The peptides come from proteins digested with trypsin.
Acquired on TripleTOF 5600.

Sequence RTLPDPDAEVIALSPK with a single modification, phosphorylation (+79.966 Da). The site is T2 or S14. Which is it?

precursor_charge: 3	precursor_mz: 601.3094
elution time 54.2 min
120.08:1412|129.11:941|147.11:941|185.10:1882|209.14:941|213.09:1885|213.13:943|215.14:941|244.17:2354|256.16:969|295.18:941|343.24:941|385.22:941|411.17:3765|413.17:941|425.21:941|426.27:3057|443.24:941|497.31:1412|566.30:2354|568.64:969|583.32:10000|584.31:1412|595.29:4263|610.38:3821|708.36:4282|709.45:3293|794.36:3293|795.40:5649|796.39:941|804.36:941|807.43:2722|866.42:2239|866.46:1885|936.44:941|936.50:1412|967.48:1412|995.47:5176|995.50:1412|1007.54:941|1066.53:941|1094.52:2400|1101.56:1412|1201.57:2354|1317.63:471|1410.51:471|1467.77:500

Supporting ion data: b5 at 583.32, b7 at 795.40 and b9 at 995.47. Fit: S14, not T2. site: S14 | peptide: RTLPDPDAEVIALS(ph)PK.

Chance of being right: 0.99
Peak assignments: {"147.11": "y1", "244.17": "y2", "411.17": "y3", "595.29": "y5", "708.36": "y6", "807.43": "y7", "936.50": "y8", "583.32": "b5", "795.40": "b7", "866.42": "b8", "995.47": "b9", "1094.52": "b10", "426.27": "y4-H3PO4", "497.31": "y5-H3PO4", "610.38": "y6-H3PO4", "709.45": "y7-H3PO4", "1201.57": "y11-H2O", "566.30": "b5-NH3", "425.21": "b8-NH3^2", "129.11": "a1", "343.24": "a3", "967.48": "a9", "568.64": "precursor-H3PO4^3", "215.14": "internal TL"}